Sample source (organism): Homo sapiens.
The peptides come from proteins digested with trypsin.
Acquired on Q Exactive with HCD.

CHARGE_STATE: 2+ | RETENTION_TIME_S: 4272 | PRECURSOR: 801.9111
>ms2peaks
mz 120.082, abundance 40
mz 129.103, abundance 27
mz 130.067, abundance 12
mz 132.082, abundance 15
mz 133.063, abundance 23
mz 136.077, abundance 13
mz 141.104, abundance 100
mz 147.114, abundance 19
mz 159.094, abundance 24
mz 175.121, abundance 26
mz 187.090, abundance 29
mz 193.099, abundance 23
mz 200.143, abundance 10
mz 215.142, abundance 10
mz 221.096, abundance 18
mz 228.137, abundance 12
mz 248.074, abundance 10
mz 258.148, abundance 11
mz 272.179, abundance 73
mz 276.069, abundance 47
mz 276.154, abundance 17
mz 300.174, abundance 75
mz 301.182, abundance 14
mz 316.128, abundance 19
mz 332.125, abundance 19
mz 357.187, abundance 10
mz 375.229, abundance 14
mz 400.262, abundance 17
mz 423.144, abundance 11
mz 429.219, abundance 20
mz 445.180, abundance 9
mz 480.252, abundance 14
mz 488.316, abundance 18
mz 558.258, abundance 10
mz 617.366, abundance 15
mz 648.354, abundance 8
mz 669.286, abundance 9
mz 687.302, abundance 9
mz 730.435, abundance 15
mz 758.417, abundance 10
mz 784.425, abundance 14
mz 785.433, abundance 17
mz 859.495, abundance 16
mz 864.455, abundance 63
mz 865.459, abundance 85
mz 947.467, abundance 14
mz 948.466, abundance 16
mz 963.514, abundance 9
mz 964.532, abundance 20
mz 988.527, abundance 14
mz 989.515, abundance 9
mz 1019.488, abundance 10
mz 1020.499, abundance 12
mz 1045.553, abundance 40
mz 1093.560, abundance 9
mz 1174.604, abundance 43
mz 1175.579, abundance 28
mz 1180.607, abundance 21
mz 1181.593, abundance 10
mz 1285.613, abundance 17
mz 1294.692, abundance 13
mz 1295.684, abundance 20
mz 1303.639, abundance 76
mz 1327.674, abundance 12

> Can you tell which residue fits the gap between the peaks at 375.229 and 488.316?
The interval measures 113.087 and matches leucine or isoleucine (L/I), residue mass 113.084.

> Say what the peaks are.
147.114 y1, 276.154 y2, 375.229 y3, 488.316 y4, 617.366 y5, 730.435 y6, 859.495 y7, 988.527 y8, 1045.553 y9, 1174.604 y10, 1303.639 y11, 300.174 b2, 429.219 b3, 558.258 b4, 1327.674 b11, 129.103 y1-H2O, 258.148 y2-H2O, 1285.613 y11-H2O, 272.179 a2, 159.094 imm. W

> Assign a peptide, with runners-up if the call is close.
LWEEGEELELVEK (0.99)

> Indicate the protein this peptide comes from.
Urokinase plasminogen activator surface receptor (PLAUR, Q03405), residues 53 to 65.

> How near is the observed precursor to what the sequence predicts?
The deviation from the calculated m/z of 801.8985 is +15.7 ppm.